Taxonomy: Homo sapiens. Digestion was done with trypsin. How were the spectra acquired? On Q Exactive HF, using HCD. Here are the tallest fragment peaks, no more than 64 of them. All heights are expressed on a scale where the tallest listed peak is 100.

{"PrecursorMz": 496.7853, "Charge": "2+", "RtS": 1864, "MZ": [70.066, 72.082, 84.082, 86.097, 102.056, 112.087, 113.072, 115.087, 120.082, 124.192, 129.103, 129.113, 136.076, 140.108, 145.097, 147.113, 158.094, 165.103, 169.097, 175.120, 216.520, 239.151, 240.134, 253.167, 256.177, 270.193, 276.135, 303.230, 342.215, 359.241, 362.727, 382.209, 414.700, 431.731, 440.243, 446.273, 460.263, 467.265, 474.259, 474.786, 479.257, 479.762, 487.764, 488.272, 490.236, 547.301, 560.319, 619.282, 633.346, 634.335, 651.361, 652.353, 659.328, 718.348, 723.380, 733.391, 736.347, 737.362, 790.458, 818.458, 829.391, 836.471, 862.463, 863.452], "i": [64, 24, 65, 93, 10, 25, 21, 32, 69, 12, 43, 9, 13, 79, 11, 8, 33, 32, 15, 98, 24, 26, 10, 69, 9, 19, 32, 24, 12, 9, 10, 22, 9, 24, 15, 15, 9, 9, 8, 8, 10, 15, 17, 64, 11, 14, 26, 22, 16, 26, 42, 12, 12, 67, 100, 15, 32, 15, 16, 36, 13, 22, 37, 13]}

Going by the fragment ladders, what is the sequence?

Neutral precursor mass: 991.556 Da, from m/z 496.7853 at charge 2+.

y series | from C-terminus | start H2O + H+ (19.018):
y1 175.120: +156.102 = R
y? 359.241: +184.121 = possibly A + L/I
y? 446.273: +87.032 = S
y? 560.319: +114.046 = N
y? 723.380: +163.061 = Y
Subtract the last y ion from the whole peptide (MH+): 269.18 = possibly L/I + R

b ions: N-terminus first, starting mass one proton (1.007):
b2 270.193: +269.186 = possibly L/I + R
b4 547.301: +277.108 = possibly N + Y
b5 634.335: +87.034 = S
b? 818.458: +184.123 = possibly A + L/I
Taking water and the last b ion from MH+ leaves 156.09 = R

Sequence with mass gaps: {269.186}YNS{184.123}R.

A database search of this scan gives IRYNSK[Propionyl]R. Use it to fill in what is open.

IR accounts for the 269.186 gap (calc. 269.185).
K[Propionyl] accounts for the 184.123 gap (calc. 184.121).
The whole peptide comes to 991.556 Da, against 991.556 measured.

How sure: 90%
Identified fragments: 86.10 = imm. L/I, 112.09 = imm. R-NH3, 129.11 = imm. R, 136.08 = imm. Y, 158.09 = y_1-NH3+, 175.12 = y_1+, 253.17 = b_2-NH3+, 270.19 = b_2+, 342.22 = y_2-NH3+, 359.24 = y_2+, 431.73 = y_6-NH3++, 440.24 = y_6++, 446.27 = y_3+, 488.27 = precursor-NH3++, 547.30 = b_4+, 560.32 = y_4+, 634.34 = b_5+, 723.38 = y_5+, 790.46 = a_6+, 818.46 = b_6+, 862.46 = y_6-NH3+